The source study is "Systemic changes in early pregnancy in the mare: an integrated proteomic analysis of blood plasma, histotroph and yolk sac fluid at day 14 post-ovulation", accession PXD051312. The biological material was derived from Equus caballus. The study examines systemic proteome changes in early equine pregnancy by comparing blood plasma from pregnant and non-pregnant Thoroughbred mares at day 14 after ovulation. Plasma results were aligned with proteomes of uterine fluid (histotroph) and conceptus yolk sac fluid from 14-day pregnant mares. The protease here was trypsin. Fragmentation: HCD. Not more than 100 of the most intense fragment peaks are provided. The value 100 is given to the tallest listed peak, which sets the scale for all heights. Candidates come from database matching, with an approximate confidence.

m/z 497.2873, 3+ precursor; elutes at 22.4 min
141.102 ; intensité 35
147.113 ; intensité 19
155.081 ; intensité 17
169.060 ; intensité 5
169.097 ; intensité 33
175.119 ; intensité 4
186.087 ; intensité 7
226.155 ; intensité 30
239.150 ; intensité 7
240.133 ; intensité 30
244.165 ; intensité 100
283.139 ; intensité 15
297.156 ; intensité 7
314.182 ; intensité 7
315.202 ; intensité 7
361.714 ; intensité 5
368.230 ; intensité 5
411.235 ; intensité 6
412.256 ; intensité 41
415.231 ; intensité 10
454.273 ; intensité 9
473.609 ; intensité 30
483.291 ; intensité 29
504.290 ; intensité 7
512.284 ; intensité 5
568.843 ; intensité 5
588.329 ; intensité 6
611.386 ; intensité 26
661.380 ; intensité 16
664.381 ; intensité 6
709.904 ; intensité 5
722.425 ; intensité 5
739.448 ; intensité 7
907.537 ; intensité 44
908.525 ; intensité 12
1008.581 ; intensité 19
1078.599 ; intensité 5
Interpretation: APGQKTPAQKAPAPK - confident, 99%
Calculated monoisotopic mass: 1488.8413 Da
Precursor mass error: -0.8 ppm
Cleavages seen: 12 of 14
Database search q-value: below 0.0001
Source protein: Large ribosomal subunit protein eL14 (RPL14, A0A3Q2I544)
Residues: 255-269
Taxon: Equus caballus
Interpreted peaks: y2 244.17 | y9 907.54 | y4 412.26 | a2 141.10 | b2 169.10 | y2-H2O 226.16 | y14^3+ 473.61 | internal APA 240.13 | y5 483.29 | y6 611.39 | y10 1008.58 | y1 147.11 | internal PG 155.08 | y13^2+ 661.38 | internal PGQ 283.14 | internal GQKT 415.23 | y9^2+ 454.27 | internal GQK 314.18 | internal PAQ 297.16 | internal GQ 186.09 | y3 315.20 | y7 739.45 | b10^2+ 504.29 | internal PGQK 411.24 | b12^2+ 588.33 | y7-NH3 722.43 | b11 1078.60 | y11^2+ 568.84 | y14^2+ 709.90 | internal PGQKT 512.28 | internal KAPA 368.23 | y7-NH3^2+ 361.71